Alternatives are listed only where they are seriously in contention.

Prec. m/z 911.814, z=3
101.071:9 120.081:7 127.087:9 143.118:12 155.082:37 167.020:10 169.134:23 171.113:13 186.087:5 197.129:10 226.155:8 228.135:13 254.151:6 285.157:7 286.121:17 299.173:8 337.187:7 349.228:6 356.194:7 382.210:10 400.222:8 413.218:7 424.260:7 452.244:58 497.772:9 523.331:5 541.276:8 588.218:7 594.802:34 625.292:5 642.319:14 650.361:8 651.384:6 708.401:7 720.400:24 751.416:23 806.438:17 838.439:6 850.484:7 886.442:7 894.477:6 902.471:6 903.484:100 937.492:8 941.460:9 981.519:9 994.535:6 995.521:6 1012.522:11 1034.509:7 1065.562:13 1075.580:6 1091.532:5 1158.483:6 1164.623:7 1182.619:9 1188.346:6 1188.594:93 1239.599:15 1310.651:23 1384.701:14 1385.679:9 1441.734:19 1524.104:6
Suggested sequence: AVQGGGATPVVGAVQGPVPGMPPMTQAPR(+6)
Conf.: 0.99
Modifications: a heavy SILAC label on R29; Monoisotopic mass: 2732.4198 Da; Bonds covered: 19 of 28; Organism: Homo sapiens
Peak identities:
ion	m/z
imm(Q)	101.07
internal GP-CO	127.09
a2	143.12
internal GP	155.08
internal PV-CO	169.13
b2	171.11
internal QG	186.09
internal PV	197.13
internal VQ	228.14
internal GPV	254.15
internal VQG	285.16
internal PGM	286.12
b3	299.17
y3	349.23
b4	356.19
internal VQGP	382.21
b5	413.22
y8++	452.24
b7	541.28
y11++	594.80
b8-NH3	625.29
b8	642.32
y7	806.44
b10	838.44
y8-NH3	886.44
y8	903.48
b11	937.49
b12	994.54
y9	1034.51
b13	1065.56
y10	1091.53
b14	1164.62
y11	1188.59
y13	1384.70
y14	1441.73

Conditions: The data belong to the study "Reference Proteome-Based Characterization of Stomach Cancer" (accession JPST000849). The sample analysed here came from Homo sapiens. Sample conditions: strain: SNU-1; material: cells; health: stomach cancer; fraction: fraction 7. The sample was digested using trypsin. The measurements used Q Exactive as the mass spectrometer and HCD for fragmentation.